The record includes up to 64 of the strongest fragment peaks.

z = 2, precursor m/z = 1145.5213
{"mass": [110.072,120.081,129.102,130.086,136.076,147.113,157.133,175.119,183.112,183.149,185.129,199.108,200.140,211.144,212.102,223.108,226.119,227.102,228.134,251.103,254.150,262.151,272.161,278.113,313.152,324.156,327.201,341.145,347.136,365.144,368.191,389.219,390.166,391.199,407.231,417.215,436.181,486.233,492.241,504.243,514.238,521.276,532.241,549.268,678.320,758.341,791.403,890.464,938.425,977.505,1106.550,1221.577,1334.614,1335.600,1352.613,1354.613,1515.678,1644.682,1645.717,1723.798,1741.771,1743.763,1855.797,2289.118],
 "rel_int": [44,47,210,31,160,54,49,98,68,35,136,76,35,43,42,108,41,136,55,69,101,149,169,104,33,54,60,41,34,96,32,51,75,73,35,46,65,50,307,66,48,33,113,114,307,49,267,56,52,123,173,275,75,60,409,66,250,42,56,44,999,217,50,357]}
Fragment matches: 175.119 -> y(1) +R, 262.151 -> y(2) +S, 391.199 -> y(3) +E, 492.241 -> y(4) +T, 678.320 -> y(5) +W, 791.403 -> y(6) +L, 890.464 -> y(7) +V, 977.505 -> y(8) +S, 1106.550 -> y(9) +E, 1221.577 -> y(10) +D, 1352.613 -> y(11) +M, 1515.678 -> y(12) +Y, 758.341 -> y(12)^2, 1741.771 -> y(14) +PE, 1855.797 -> y(15) +N, 185.129 -> b(2) +LA, 272.161 -> b(3) +S, 549.268 -> b(5) +YN, 938.425 -> b(8) +PEY, 1334.614 -> y(11)-H2O, 1335.600 -> y(11)-NH3, 254.150 -> b(3)-H2O, 417.215 -> b(4)-H2O, 532.241 -> b(5)-NH3, 157.133 -> a(2), 521.276 -> a(5), 199.108 -> internal PE-CO, 212.102 -> internal NP, 223.108 -> internal SY-CO, 227.102 -> internal PE, 251.103 -> internal SY, 278.113 -> internal YN, 341.145 -> internal NPE, 347.136 -> internal SYN-H2O, 365.144 -> internal SYN, 390.166 -> internal PEY, 436.181 -> internal ASYN, 136.076 -> immonium Y
Rank 1: LASYNPEYMDESVLWTESR 99%
Modified residues: none | Intensity explained: 75% | Cleavages seen: 16 of 18 | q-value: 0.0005 | Protein: PH domain-containing protein (LOC100824481, I1HC41) | Protein positions: 257-275 | Species: Brachypodium distachyon | Residues the ladder does not order: L1-A2, P6-E7

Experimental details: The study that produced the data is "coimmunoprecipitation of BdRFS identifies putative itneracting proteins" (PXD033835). Source organism: Brachypodium distachyon. The digestion used trypsin. The mass spectrometer used for acquisition was Q Exactive HF. Fragment m/z values are singly charged equivalents where a charge could be assigned, and as recorded otherwise.